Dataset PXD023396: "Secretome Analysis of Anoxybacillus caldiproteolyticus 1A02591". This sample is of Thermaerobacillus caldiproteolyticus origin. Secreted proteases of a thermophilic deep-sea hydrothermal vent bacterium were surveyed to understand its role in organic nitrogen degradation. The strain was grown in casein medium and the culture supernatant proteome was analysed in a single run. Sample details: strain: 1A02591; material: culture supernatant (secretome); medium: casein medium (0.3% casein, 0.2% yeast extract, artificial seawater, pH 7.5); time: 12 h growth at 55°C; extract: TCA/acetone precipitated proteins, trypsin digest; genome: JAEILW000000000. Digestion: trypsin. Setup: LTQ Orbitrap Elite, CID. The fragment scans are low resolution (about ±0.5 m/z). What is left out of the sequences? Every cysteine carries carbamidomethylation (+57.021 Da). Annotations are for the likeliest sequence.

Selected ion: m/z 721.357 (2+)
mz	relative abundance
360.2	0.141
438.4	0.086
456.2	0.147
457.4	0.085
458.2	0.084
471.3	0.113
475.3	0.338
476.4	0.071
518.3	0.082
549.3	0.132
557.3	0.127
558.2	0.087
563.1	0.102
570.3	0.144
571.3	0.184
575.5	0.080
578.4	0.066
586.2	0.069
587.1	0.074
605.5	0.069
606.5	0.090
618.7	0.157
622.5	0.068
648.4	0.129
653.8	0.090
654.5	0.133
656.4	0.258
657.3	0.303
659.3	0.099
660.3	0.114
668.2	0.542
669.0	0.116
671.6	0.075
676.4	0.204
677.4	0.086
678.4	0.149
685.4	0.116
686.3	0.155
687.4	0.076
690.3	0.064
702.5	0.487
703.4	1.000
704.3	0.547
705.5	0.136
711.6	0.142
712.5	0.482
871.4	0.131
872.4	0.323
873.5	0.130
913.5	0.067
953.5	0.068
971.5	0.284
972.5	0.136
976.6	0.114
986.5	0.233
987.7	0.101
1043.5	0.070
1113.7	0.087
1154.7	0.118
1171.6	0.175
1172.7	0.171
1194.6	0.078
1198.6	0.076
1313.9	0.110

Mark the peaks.
y4 = 456.2, y5 +D = 571.3, y6 +D = 686.3, y7 +W = 872.4, y8 +V = 971.5, y11 +GAV = 1198.6, y12++ +D = 657.3, b5 = 471.3, b6 +V = 570.3, b8 +WD = 871.4, b9 +D = 986.5, b11 +HA = 1194.6, y8-H2O = 953.5, b12++ or y12-H2O++ = 648.4, precursor-H2O++ = 712.5, y6 13C = 687.4, y7 13C = 873.5, y8 13C = 972.5, b9 13C = 987.7

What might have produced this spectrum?
KDGAVVWDDHATK
ID confidence: firm, 99%
Alternatives: n/a

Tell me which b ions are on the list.
b5, b6, b8, b9 and b11.

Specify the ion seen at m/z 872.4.
Peak at m/z 872.4, assigned y7: the last 7 residues (WDDHATK), charge 1+.

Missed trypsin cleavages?
Yes, 1: after K1.